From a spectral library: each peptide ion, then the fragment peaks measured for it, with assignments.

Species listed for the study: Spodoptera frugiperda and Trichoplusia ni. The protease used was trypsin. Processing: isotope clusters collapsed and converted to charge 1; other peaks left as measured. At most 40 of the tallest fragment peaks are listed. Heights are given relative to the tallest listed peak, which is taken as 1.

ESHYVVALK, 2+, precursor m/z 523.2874
m/z=110.0716, RelativeIntensity=0.99, ann=imm H;
m/z=120.0811, RelativeIntensity=0.26;
m/z=122.0715, RelativeIntensity=0.37;
m/z=129.1024, RelativeIntensity=1.00, ann=y1-H2O;
m/z=130.0865, RelativeIntensity=0.75, ann=y1-NH3;
m/z=136.0758, RelativeIntensity=0.72, ann=imm Y;
m/z=147.1129, RelativeIntensity=1.00, ann=y1;
m/z=167.0814, RelativeIntensity=0.14;
m/z=169.1336, RelativeIntensity=0.18;
m/z=174.0548, RelativeIntensity=0.16;
m/z=175.1191, RelativeIntensity=0.38;
m/z=181.0970, RelativeIntensity=0.12;
m/z=185.0922, RelativeIntensity=0.19;
m/z=200.1393, RelativeIntensity=0.14;
m/z=201.1236, RelativeIntensity=0.15;
m/z=216.1343, RelativeIntensity=0.12;
m/z=217.1369, RelativeIntensity=0.13;
m/z=233.0955, RelativeIntensity=0.16;
m/z=234.1449, RelativeIntensity=0.33;
m/z=235.1540, RelativeIntensity=0.27;
m/z=260.1970, RelativeIntensity=0.14, ann=y2;
m/z=263.1512, RelativeIntensity=0.14;
m/z=305.1822, RelativeIntensity=0.21;
m/z=336.1305, RelativeIntensity=0.22, ann=b3-H2O;
m/z=354.1406, RelativeIntensity=0.13, ann=b3;
m/z=361.2071, RelativeIntensity=0.14;
m/z=479.2241, RelativeIntensity=0.18;
m/z=499.1888, RelativeIntensity=0.16, ann=b4-H2O;
m/z=517.2031, RelativeIntensity=0.13, ann=b4;
m/z=590.3272, RelativeIntensity=0.12;
m/z=598.2592, RelativeIntensity=0.18, ann=b5-H2O;
m/z=642.2844, RelativeIntensity=0.17;
m/z=673.3998, RelativeIntensity=0.18;
m/z=692.4326, RelativeIntensity=0.12, ann=y6;
m/z=697.3289, RelativeIntensity=0.15, ann=b6-H2O;
m/z=758.4147, RelativeIntensity=0.18;
m/z=783.3907, RelativeIntensity=0.12;
m/z=786.4925, RelativeIntensity=0.17;
m/z=818.4634, RelativeIntensity=0.15;
m/z=829.4940, RelativeIntensity=0.12, ann=y7
Certainty: high

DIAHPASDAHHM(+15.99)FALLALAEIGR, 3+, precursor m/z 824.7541
m/z=110.0716, RelativeIntensity=1.00, ann=imm H;
m/z=120.0809, RelativeIntensity=0.09, ann=imm F;
m/z=147.1127, RelativeIntensity=0.10;
m/z=175.1190, RelativeIntensity=0.09, ann=y1;
m/z=181.1090, RelativeIntensity=0.11, ann=internal AH-CO;
m/z=187.1441, RelativeIntensity=0.48;
m/z=201.1233, RelativeIntensity=0.19, ann=a2;
m/z=209.1033, RelativeIntensity=0.14, ann=internal AH;
m/z=215.1387, RelativeIntensity=0.12;
m/z=229.1182, RelativeIntensity=0.12, ann=b2;
m/z=272.0698, RelativeIntensity=0.19;
m/z=320.1236, RelativeIntensity=0.10;
m/z=343.1972, RelativeIntensity=0.13;
m/z=345.2244, RelativeIntensity=0.08, ann=y3;
m/z=385.1541, RelativeIntensity=0.11;
m/z=409.2192, RelativeIntensity=0.18, ann=a4;
m/z=437.2147, RelativeIntensity=0.21, ann=b4;
m/z=500.1804, RelativeIntensity=0.13;
m/z=549.3040, RelativeIntensity=0.11;
m/z=551.2546, RelativeIntensity=0.07;
m/z=579.2508, RelativeIntensity=0.13, ann=internal PASDAH;
m/z=658.3903, RelativeIntensity=0.08, ann=y6;
m/z=688.3115, RelativeIntensity=0.07;
m/z=716.3109, RelativeIntensity=0.10;
m/z=729.4215, RelativeIntensity=0.18, ann=y7;
m/z=842.5112, RelativeIntensity=0.13, ann=y8;
m/z=952.4237, RelativeIntensity=0.08;
m/z=955.5945, RelativeIntensity=0.10, ann=y9;
m/z=1015.4566, RelativeIntensity=0.09, ann=b10;
m/z=1026.6335, RelativeIntensity=0.10, ann=y10;
m/z=1038.5001, RelativeIntensity=0.18;
m/z=1051.4899, RelativeIntensity=0.10;
m/z=1173.7003, RelativeIntensity=0.22, ann=y11;
m/z=1198.5615, RelativeIntensity=0.10;
m/z=1256.7371, RelativeIntensity=0.23, ann=y12-CH4SO;
m/z=1308.6086, RelativeIntensity=0.08;
m/z=1393.7920, RelativeIntensity=0.12, ann=y13-CH4SO;
m/z=1715.8566, RelativeIntensity=0.09;
m/z=1972.0383, RelativeIntensity=0.53, ann=y19-CH4SO;
m/z=2036.0367, RelativeIntensity=0.33, ann=y19
Certainty: high

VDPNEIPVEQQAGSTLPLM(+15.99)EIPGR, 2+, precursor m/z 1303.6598
m/z=169.1337, RelativeIntensity=0.08;
m/z=175.1192, RelativeIntensity=0.12, ann=y1;
m/z=197.1286, RelativeIntensity=0.07;
m/z=212.1031, RelativeIntensity=0.32;
m/z=244.0932, RelativeIntensity=0.07;
m/z=313.1502, RelativeIntensity=0.07;
m/z=326.1707, RelativeIntensity=0.11, ann=internal PVE;
m/z=329.1933, RelativeIntensity=0.78, ann=y3;
m/z=341.1457, RelativeIntensity=1.00, ann=internal PNE;
m/z=357.1771, RelativeIntensity=0.08, ann=internal NEI;
m/z=358.1733, RelativeIntensity=0.09;
m/z=409.2092, RelativeIntensity=0.08;
m/z=426.2377, RelativeIntensity=0.13;
m/z=437.2055, RelativeIntensity=0.06;
m/z=442.2777, RelativeIntensity=0.16, ann=y4;
m/z=454.2303, RelativeIntensity=0.50, ann=internal PNEI;
m/z=456.1725, RelativeIntensity=0.24, ann=internal DPNE;
m/z=555.2410, RelativeIntensity=0.36, ann=b5;
m/z=569.2557, RelativeIntensity=0.14;
m/z=582.2899, RelativeIntensity=0.11, ann=internal PVEQQ;
m/z=651.3012, RelativeIntensity=0.07, ann=b6-NH3;
m/z=653.3231, RelativeIntensity=0.06, ann=internal PVEQQA;
m/z=668.3253, RelativeIntensity=0.34, ann=b6;
m/z=864.4954, RelativeIntensity=0.35, ann=y8-CH4SO;
m/z=928.4925, RelativeIntensity=0.49, ann=y8;
m/z=993.5009, RelativeIntensity=0.06;
m/z=1041.5760, RelativeIntensity=0.06, ann=y9;
m/z=1142.6241, RelativeIntensity=0.06, ann=y10;
m/z=1222.6825, RelativeIntensity=0.16, ann=y12-CH4SO;
m/z=1286.6801, RelativeIntensity=0.19, ann=y12;
m/z=1293.7153, RelativeIntensity=0.13, ann=y13-CH4SO;
m/z=1357.7053, RelativeIntensity=0.14, ann=y13;
m/z=1421.7679, RelativeIntensity=0.06, ann=y14-CH4SO;
m/z=1463.7408, RelativeIntensity=0.14;
m/z=1485.7775, RelativeIntensity=0.07, ann=y14;
m/z=1549.8286, RelativeIntensity=0.07, ann=y15-CH4SO;
m/z=1613.8315, RelativeIntensity=0.06, ann=y15;
m/z=1874.9991, RelativeIntensity=0.65, ann=y18-CH4SO;
m/z=1939.0035, RelativeIntensity=0.21, ann=y18;
m/z=1939.9901, RelativeIntensity=0.28
Certainty: high